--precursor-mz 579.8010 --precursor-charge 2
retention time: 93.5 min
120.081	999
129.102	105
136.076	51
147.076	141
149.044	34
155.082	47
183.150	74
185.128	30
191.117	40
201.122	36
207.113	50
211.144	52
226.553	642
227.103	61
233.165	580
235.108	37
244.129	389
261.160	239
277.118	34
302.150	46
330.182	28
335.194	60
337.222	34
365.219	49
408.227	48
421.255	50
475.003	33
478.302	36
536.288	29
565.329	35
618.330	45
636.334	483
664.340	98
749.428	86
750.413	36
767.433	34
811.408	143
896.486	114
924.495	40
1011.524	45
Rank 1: FSLFQDFVR - very strong
Precursor error: +0.4 ppm
Bond coverage: 6 of 8
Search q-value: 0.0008
Stretches of unproven order: F7-R9
Matched peaks:
120.081	immonium F
207.113	a(2)
235.108	b(2)
330.182	b(3)-18
421.255	y(3)
536.288	y(4)
664.340	y(5)
811.408	y(6)
924.495	y(7)
1011.524	y(8)

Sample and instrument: The sample material stems from Fervidobacterium changbaicum. Sample details: strain: CBS-1; genome: CP026721. Digest: trypsin. Instrument = Orbitrap Exploris 480.